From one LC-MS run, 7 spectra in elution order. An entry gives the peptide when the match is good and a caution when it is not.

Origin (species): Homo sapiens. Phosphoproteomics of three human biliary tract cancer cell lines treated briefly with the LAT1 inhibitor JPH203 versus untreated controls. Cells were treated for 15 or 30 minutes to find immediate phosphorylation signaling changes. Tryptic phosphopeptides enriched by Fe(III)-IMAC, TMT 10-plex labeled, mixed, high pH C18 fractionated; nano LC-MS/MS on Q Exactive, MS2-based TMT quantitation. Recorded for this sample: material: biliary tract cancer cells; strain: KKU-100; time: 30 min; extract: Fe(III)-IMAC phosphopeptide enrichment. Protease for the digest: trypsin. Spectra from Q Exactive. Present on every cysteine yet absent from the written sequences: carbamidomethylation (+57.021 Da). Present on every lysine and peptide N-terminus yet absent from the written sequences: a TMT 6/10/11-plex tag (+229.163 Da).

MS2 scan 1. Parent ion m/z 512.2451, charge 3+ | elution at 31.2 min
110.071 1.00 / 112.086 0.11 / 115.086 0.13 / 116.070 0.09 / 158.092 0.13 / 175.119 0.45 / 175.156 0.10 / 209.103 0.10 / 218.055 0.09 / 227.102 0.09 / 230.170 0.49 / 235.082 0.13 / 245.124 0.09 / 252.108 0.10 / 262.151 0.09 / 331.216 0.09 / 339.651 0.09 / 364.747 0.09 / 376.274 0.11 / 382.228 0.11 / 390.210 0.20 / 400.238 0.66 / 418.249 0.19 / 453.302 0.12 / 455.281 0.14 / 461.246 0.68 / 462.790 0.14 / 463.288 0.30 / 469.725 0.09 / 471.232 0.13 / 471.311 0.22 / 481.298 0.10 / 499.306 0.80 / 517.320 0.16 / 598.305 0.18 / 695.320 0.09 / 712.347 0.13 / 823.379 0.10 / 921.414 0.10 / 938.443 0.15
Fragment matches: y1 at 175.12; y2 at 262.15; y3 at 390.21; y4 at 461.25; y5 at 598.31; y6 at 712.35; y8 at 938.44; y8 2+ at 469.73; b1 at 331.22; b5 at 823.38; y1-NH3 at 158.09; y2-NH3 at 245.12; y6-NH3 at 695.32; y8-NH3 at 921.41; b2-H3PO4 at 400.24; b3-H3PO4 at 499.31; int. HA at 209.10; int. PE at 227.10; int. NH at 252.11; Imm-H at 110.07; Imm-R-NH3 at 112.09; cleaved tag at 230.17
Match: TS(+79.97)VPENHAQSR 0.95

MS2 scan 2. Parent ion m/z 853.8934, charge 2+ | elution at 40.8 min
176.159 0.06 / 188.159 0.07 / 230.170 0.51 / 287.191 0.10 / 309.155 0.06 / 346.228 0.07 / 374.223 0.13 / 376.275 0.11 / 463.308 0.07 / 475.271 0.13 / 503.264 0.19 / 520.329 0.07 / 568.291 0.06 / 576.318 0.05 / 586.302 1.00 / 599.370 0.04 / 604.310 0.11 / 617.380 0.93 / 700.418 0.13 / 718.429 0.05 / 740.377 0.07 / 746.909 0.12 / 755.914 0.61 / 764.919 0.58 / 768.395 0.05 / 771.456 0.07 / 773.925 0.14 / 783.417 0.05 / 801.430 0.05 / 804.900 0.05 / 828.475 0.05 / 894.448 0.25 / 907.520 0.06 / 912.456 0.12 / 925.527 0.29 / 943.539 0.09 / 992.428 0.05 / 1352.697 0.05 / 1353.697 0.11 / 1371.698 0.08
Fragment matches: y1 at 376.28; y2 at 463.31; y3 at 520.33; y4 at 617.38; b1 at 287.19; b2 at 374.22; b3 at 503.26; y4-H2O at 599.37; y5-H3PO4 at 700.42; y6-H3PO4 at 771.46; y7-H3PO4 at 828.48; y8-H3PO4 at 925.53; b4-H3PO4 at 586.30; b6-H3PO4 at 740.38; b8-H3PO4 at 992.43; a2 at 346.23; a3 at 475.27; p-H3PO4 2+ at 804.90; cleaved tag at 230.17
Match: GSET(+79.97)PGAT(+79.97)PGSK 0.99

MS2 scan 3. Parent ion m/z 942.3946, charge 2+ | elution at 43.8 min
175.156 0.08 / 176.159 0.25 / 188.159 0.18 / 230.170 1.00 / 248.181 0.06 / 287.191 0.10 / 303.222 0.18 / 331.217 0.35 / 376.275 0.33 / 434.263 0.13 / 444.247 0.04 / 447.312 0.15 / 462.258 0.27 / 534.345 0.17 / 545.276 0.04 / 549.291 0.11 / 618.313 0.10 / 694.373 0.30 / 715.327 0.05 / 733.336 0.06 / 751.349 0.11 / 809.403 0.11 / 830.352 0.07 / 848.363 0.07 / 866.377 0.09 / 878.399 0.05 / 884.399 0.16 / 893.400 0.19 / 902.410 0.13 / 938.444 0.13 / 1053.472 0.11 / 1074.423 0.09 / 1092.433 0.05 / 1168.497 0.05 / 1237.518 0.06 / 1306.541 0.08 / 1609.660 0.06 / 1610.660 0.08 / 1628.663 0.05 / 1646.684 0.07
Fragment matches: y1 at 376.28; y2 at 447.31; y3 at 534.35; y4 at 694.37; y5 at 809.40; y6 at 938.44; y7 at 1053.47; y8 at 1168.50; b1 at 331.22; b2 at 462.26; b3 at 549.29; y9-H3PO4 at 1237.52; b2-H2O at 444.25; b4-H3PO4 at 618.31; b5-H3PO4 at 733.34; b6-H3PO4 at 848.36; b8-H3PO4 at 1092.43; a1 at 303.22; a2 at 434.26; p-H3PO4 2+ at 893.40; cleaved tag at 230.17
Match: TMSS(+79.97)DDEDCSAK 0.99

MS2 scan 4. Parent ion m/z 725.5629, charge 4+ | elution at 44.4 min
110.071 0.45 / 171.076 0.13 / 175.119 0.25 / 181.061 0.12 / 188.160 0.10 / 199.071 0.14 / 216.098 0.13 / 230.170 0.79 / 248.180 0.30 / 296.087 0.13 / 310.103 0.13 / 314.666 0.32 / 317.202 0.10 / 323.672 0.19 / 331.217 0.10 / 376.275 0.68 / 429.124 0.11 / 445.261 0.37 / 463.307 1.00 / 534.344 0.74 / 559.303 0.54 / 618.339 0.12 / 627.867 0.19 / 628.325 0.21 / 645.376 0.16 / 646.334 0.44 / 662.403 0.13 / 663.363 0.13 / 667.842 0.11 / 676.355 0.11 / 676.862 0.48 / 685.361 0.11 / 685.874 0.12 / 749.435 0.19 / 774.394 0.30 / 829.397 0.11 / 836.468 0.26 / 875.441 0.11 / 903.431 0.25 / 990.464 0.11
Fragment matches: y1 at 376.28; y2 at 463.31; y3 at 534.34; y4 at 662.40; y5 at 749.44; y6 at 836.47; b1 at 317.20; b2 at 445.26; b3 at 559.30; b4 at 646.33; b5 at 774.39; b6 at 903.43; b7 at 990.46; y4-NH3 at 645.38; b4-H2O at 628.33; a4 at 618.34; a6 at 875.44; int. SQ at 216.10; cleaved tag at 230.17
Match: SQNSQEST(+79.97)ADESEDDMSSQASK 0.50 or SQNSQESTADES(+79.97)EDDMSSQASK 0.40 or SQNSQES(+79.97)TADESEDDMSSQASK 0.10

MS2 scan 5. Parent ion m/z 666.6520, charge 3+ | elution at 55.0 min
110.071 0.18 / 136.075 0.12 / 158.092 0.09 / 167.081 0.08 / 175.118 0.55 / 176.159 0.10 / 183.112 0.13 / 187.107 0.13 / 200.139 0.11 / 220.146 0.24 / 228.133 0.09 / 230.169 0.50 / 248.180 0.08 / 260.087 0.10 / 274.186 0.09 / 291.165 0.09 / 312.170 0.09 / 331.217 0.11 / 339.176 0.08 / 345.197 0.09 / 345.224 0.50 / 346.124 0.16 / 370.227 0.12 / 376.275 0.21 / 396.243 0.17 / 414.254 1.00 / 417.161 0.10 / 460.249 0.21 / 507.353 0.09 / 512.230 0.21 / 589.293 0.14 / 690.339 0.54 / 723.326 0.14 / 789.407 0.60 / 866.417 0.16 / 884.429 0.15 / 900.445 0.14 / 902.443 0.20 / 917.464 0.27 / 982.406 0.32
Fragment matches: y1 at 175.12; y2 at 274.19; y3 at 345.22; y4 at 460.25; y5 at 589.29; y6 at 690.34; y7 at 789.41; y8 at 917.46; b1 at 331.22; b2 at 512.23; b4 at 723.33; b7 at 982.41; y1-NH3 at 158.09; y8-NH3 at 900.45; b2-H3PO4 at 414.25; b7-H3PO4 at 884.43; int. VQ-CO at 200.14; int. VQ at 228.13; int. SGD at 260.09; int. TED at 346.12; int. TEDA at 417.16; cleaved tag at 230.17
Match: TT(+79.97)PNSGDVQVTEDAVR 0.98

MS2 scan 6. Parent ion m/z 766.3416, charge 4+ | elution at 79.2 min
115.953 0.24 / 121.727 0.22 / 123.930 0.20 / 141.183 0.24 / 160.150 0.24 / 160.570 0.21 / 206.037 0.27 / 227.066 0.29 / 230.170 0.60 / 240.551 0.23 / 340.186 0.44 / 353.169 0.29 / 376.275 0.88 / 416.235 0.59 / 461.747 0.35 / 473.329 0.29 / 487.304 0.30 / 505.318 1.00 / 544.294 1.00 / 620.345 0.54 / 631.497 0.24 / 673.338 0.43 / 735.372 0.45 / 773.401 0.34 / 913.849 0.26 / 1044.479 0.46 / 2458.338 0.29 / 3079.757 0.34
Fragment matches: y1 at 376.28; y2 at 505.32; y3 at 620.35; y4 at 735.37; b2 at 416.24; b3 at 544.29; b4 at 673.34; b7 at 1044.48; y2-H2O at 487.30; int. PLE at 340.19; cleaved tag at 230.17
Match: ADQEQQDPLEYLQS(+79.97)DEEDDEK 0.70 or ADQEQQDPLEY(+79.97)LQSDEEDDEK 0.20

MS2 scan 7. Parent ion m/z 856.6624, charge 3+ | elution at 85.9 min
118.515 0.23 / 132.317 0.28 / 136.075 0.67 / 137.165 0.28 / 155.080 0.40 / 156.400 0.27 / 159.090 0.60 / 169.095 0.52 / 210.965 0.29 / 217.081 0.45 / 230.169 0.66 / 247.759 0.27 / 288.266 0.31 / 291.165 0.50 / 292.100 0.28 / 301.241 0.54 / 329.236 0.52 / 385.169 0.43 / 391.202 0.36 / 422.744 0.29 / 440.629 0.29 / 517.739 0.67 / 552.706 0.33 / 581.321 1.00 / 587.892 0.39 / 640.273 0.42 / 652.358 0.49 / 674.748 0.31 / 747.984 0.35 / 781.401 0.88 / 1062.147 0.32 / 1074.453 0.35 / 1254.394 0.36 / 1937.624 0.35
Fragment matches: b1 at 329.24; b3 at 581.32; b3 2+ at 291.17; b4 at 652.36; b5 at 781.40; b5 2+ at 391.20; a1 at 301.24; int. PATD at 385.17; Imm-Y at 136.08; Imm-W at 159.09; cleaved tag at 230.17
Match: VHDAESS(+79.97)DEDGY(+79.97)DWGPATDL 0.15 or VHDAESS(+79.97)DEDGYDWGPAT(+79.97)DL 0.15 or VHDAES(+79.97)S(+79.97)DEDGYDWGPATDL 0.10 or VHDAESSDEDGY(+79.97)DWGPAT(+79.97)DL 0.10 or another sequence or form 0.50